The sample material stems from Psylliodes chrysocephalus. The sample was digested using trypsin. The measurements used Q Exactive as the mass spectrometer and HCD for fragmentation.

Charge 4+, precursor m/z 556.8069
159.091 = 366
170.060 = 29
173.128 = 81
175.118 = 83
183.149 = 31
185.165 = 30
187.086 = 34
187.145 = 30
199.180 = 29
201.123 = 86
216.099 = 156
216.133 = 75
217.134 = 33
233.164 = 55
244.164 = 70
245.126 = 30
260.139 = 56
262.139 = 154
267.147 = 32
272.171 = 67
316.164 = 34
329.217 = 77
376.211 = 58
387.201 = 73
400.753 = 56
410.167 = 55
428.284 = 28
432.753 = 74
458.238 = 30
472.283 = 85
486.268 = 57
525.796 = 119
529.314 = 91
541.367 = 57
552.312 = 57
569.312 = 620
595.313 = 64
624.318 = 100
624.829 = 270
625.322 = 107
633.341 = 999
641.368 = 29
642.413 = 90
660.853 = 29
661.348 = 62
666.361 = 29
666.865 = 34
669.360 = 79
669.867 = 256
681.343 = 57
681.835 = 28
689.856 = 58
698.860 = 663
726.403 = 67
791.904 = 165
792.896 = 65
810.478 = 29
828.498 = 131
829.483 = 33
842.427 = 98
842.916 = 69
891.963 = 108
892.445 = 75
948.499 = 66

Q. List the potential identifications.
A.
#1 LSKIVTWMQSWIRGYLSR	secure, 99%

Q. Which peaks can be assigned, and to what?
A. 159.091 immonium W, 173.128 a(2), 175.118 y(1), 201.123 b(2), 216.099 internal-QS, 216.133 internal-SK, 245.126 y(2)-NH3, 329.217 b(3), 376.211 y(6) 2+, 387.201 internal-VTW, 428.284 internal-SKIV, 432.753 y(7) 2+, 525.796 y(8) 2+, 541.367 b(5), 552.312 prec-H2O 4+, 569.312 y(9) 2+, 595.313 y(5), 624.829 y(10)-NH3 2+, 633.341 y(10) 2+, 642.413 b(6), 689.856 y(11)-H2O 2+, 698.860 y(11) 2+, 791.904 y(12) 2+, 810.478 b(7)-H2O, 828.498 b(7), 842.427 y(13) 2+, 891.963 y(14) 2+, 948.499 y(15) 2+

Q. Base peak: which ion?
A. For m/z 633.341, the assignment is y(10) 2+: the last 10 residues (QSWIRGYLSR), charge 2+.

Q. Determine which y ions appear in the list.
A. y1, y5, y6, y7, y8, y9, y10, y11, y12, y13, y14 and y15.